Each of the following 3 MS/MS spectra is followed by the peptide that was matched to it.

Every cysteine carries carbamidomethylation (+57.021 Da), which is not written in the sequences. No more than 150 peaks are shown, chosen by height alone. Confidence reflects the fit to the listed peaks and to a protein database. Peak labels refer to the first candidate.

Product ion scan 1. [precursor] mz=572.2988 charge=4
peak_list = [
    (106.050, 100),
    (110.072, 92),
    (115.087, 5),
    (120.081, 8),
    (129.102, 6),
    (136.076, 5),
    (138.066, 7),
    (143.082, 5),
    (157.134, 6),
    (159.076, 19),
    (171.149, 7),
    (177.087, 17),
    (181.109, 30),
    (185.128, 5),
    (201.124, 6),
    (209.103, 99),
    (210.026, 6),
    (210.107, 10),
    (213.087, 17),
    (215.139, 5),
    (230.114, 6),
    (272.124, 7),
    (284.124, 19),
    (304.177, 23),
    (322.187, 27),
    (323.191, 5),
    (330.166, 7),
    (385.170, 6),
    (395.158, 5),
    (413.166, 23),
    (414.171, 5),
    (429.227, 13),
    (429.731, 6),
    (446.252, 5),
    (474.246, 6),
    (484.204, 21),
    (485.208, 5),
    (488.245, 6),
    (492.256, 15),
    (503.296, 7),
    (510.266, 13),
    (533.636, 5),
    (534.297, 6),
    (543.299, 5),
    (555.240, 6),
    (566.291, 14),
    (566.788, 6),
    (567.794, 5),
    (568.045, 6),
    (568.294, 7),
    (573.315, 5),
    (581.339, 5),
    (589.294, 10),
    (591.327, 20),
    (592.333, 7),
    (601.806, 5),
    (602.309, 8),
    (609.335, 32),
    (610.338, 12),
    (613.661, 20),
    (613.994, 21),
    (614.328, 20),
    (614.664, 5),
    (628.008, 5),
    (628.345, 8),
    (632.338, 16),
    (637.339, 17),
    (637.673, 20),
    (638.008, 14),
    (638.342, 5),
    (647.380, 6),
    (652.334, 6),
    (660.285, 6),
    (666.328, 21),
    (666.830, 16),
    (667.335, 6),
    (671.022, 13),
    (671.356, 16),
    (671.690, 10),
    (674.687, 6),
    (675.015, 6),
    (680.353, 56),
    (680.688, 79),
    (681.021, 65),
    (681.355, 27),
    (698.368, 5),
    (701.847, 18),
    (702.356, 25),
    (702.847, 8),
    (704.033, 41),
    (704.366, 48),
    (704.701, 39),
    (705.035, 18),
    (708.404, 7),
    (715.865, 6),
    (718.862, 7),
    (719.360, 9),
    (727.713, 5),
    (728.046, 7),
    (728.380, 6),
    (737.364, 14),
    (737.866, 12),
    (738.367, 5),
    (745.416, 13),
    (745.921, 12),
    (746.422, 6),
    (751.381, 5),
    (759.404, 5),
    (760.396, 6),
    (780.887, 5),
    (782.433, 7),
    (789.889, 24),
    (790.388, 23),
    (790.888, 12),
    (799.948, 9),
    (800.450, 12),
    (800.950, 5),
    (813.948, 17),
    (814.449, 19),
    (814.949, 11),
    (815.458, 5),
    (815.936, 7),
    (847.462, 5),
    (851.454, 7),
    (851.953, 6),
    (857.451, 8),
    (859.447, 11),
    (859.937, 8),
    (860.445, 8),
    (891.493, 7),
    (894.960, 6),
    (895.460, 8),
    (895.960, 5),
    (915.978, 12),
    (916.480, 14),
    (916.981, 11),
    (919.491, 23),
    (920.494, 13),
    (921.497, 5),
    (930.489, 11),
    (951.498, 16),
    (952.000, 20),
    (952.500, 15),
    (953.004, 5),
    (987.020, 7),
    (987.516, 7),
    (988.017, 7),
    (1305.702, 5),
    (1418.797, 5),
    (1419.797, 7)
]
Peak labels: 106.050: y1 +S | 177.087: y2 +A | 660.285: y7 | 789.889: y15++ | 209.103: b2 +HA | 322.187: b3 +I | 510.266: b5 +ST | 609.335: b6 +V | 708.404: b7 +V | 745.416: b14++ | 813.948: b15++ +H | 613.661: b17+++ +PD | 637.339: b18+++ +A | 680.353: b19+++ +E | 704.033: b20+++ +A | 727.713: b21+++ +A | 159.076: y2-H2O | 230.114: y3-H2O | 780.887: y15-H2O++ | 304.177: b3-H2O | 492.256: b5-H2O | 591.327: b6-H2O | 181.109: a2 | 581.339: a6 | 568.045: precursor-NH3++++ | 115.087: int. AA-CO | 143.082: int. AA | 157.134: int. AI-CO | 185.128: int. AI | 201.124: int. IS | 213.087: int. PD | 272.124: int. AEA | 284.124: int. PDA | 413.166: int. PDAE | 484.204: int. PDAEA | 555.240: int. PDAEAA | 110.072: Imm-H | 120.081: Imm-F | 210.107: b2 iso1 | 323.191: b3 iso1 | 414.171: int. PDAE iso1 | 485.208: int. PDAEA iso1 | 568.294: precursor-NH3++++ iso1 | 592.333: b6-H2O iso1 | 610.338: b6 iso1 | 613.994: b17+++ iso1 | 614.328: b17+++ iso2 | 614.664: b17+++ iso3 | 637.673: b18+++ iso1 | 638.008: b18+++ iso2 | 638.342: b18+++ iso3 | 680.688: b19+++ iso1 | 681.021: b19+++ iso2 | 681.355: b19+++ iso3 | 704.366: b20+++ iso1 | 704.701: b20+++ iso2 | 705.035: b20+++ iso3 | 728.046: b21+++ iso1 | 728.380: b21+++ iso2 | 745.921: b14++ iso1 | 746.422: b14++ iso2 | 790.388: y15++ iso1 | 790.888: y15++ iso2 | 814.449: b15++ iso1 | 814.949: b15++ iso2 | 815.458: b15++ iso3
Plausible peptides: {"HAISTVVPARPVNFHPDAEAAS": 0.99}
Share of listed intensity explained: 65%
Backbone bonds with an ion: 12 of 21
From protein: RNA-binding protein Hfq (hfq, Q2SWD9)
Location: 58-79

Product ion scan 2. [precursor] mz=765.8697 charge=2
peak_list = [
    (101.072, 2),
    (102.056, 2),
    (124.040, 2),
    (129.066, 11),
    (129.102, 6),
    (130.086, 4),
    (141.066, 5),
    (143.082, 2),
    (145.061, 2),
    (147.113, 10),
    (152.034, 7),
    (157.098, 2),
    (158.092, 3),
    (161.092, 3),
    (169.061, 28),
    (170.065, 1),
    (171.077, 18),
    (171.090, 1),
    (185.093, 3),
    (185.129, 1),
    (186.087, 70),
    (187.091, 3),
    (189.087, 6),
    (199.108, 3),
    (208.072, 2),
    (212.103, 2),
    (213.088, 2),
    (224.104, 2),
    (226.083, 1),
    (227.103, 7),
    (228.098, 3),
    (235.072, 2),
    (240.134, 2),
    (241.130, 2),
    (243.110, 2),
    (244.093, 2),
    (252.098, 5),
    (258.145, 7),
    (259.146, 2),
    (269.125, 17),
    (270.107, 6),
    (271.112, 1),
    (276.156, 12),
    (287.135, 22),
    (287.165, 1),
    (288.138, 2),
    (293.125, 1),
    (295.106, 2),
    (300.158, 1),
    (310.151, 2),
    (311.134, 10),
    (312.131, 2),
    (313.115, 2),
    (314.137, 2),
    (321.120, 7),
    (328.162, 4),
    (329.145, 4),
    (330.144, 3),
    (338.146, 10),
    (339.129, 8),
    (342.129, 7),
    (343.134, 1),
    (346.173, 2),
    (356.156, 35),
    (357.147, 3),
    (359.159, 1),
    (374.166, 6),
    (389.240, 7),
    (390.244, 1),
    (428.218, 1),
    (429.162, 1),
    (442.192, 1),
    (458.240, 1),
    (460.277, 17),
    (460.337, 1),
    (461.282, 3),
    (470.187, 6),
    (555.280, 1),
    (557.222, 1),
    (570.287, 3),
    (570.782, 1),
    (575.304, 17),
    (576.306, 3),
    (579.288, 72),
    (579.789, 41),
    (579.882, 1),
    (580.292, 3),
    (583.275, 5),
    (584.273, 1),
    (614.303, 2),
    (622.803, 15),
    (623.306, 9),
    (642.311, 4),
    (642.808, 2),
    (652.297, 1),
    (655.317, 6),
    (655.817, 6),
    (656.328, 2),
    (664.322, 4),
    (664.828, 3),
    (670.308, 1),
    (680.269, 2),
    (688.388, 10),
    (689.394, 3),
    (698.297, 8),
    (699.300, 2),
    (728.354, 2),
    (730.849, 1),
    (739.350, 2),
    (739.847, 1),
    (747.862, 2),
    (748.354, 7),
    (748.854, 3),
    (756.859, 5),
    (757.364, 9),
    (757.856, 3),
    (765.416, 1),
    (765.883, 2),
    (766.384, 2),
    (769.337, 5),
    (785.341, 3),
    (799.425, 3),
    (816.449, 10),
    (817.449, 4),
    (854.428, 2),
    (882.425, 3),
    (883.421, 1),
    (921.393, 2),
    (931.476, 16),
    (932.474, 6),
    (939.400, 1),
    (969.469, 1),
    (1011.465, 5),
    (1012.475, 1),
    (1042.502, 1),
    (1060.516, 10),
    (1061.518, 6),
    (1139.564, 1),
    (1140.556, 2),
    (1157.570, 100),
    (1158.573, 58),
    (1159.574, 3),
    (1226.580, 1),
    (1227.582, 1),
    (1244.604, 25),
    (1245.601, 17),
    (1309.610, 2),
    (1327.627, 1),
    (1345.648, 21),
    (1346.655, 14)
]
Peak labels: 147.113: y1 +K | 276.156: y2 +E | 389.240: y3 +L | 460.277: y4 +A | 575.304: y5 +D | 688.388: y6 +I | 816.449: y7 +Q | 931.476: y8 +D | 1060.516: y9 +E | 1157.570: y10 +P | 579.288: y10++ | 1244.604: y11 +S | 622.803: y11++ | 1345.648: y12 +T | 186.087: b2 +GQ | 287.135: b3 +T | 374.166: b4 +S | 129.102: y1-H2O | 130.086: y1-NH3 | 258.145: y2-H2O | 799.425: y7-NH3 | 1042.502: y9-H2O | 1139.564: y10-H2O | 570.287: y10-H2O++ | 1226.580: y11-H2O | 1327.627: y12-H2O | 664.322: y12-H2O++ | 728.354: y13-H2O++ | 169.061: b2-NH3 | 269.125: b3-H2O | 270.107: b3-NH3 | 356.156: b4-H2O | 939.400: b9-NH3 | 158.092: a2 | 346.173: a4 | 756.859: precursor-H2O++ | 157.098: int. SP-CO | 161.092: int. TS-CO | 171.077: int. TS-H2O | 185.093: int. SP | 185.129: int. AL | 189.087: int. TS | 199.108: int. PE-CO | 227.103: int. PE | 244.093: int. DQ | 300.158: int. IDA | 314.137: int. SPE | 342.129: int. PED | 429.162: int. SPED | 470.187: int. PEDQ | 583.275: int. PEDQI | 698.297: int. PEDQID | 101.072: Imm-Q | 102.056: Imm-E | 170.065: b2-NH3 iso1 | 187.091: b2 iso1 | 259.146: y2-H2O iso1 | 271.112: b3-NH3 iso1 | 288.138: b3 iso1 | 343.134: int. PED iso1 | 390.244: y3 iso1 | 461.282: y4 iso1 | 576.306: y5 iso1 | 579.789: y10++ iso1 | 580.292: y10++ iso2 | 584.273: int. PEDQI iso1 | 623.306: y11++ iso1 | 664.828: y12-H2O++ iso1 | 689.394: y6 iso1 | 699.300: int. PEDQID iso1 | 757.364: precursor-H2O++ iso1 | 817.449: y7 iso1 | 932.474: y8 iso1 | 1061.518: y9 iso1 | 1158.573: y10 iso1 | 1159.574: y10 iso2 | 1227.582: y11-H2O iso1 | 1245.601: y11 iso1 | 1346.655: y12 iso1
Plausible peptides: {"GQTSPEDQIDALEK": 0.99}
Share of listed intensity explained: 81%
Backbone bonds with an ion: 12 of 13
From protein: Lipoprotein (C7S16_3769, A0AAW9D2E7)
Location: 47-60

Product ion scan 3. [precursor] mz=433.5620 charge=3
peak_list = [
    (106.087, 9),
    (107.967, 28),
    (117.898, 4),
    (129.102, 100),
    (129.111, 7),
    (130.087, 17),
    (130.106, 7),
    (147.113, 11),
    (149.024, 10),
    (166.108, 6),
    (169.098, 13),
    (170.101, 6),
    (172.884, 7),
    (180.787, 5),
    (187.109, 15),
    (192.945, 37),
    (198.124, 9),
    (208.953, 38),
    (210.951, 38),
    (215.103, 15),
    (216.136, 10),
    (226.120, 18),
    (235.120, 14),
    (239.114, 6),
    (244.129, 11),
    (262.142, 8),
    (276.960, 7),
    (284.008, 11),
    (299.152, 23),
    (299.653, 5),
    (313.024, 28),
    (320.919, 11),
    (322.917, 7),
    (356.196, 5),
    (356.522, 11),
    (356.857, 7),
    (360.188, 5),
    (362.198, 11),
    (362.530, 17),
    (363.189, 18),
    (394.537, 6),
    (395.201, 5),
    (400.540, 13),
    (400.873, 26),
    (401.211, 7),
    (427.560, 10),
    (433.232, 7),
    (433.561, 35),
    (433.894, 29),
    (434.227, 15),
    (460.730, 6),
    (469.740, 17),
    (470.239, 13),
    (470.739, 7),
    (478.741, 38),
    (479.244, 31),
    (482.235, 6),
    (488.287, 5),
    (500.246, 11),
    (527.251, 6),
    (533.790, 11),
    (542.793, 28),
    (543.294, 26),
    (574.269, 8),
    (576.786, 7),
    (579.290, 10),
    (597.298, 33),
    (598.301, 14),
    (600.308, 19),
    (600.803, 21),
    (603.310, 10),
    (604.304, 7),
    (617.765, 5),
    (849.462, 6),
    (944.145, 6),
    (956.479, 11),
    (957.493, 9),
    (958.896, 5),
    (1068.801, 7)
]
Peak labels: 147.113: y1 +K | 262.142: y2 +D | 363.189: y3 +T | 500.246: y4 +H | 597.298: y5 +P | 299.152: y5++ | 956.479: y9 | 478.741: y9++ | 542.793: y10++ +K | 362.198: y10+++ | 600.308: y11++ +D | 400.540: y11+++ | 215.103: b2 +VD | 244.129: b5++ +KGS | 576.786: b11++ | 129.102: y1-H2O | 130.087: y1-NH3 | 482.235: y4-H2O | 579.290: y5-H2O | 469.740: y9-H2O++ | 533.790: y10-H2O++ | 235.120: b5-H2O++ | 187.109: a2 | 427.560: precursor-H2O+++ | 433.561: precursor+++ | 360.188: int. KGSS | 130.106: y1-H2O iso1 | 299.653: y5++ iso1 | 433.894: precursor+++ iso1 | 434.227: precursor+++ iso2 | 470.239: y9-H2O++ iso1 | 470.739: y9-H2O++ iso2 | 479.244: y9++ iso1 | 543.294: y10++ iso1 | 598.301: y5 iso1
Plausible peptides: {"VDKGSSKPHTDK": 0.99}
Share of listed intensity explained: 56%
Backbone bonds with an ion: 9 of 11
From protein: Large ribosomal subunit protein uL11 (rplK, Q2SU15)
Location: 86-97

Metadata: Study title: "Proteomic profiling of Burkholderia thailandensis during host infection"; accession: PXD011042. Species in the dataset: Homo sapiens and Burkholderia thailandensis. Peptides were generated by digestion with trypsin. For these measurements the instrument was Q Exactive.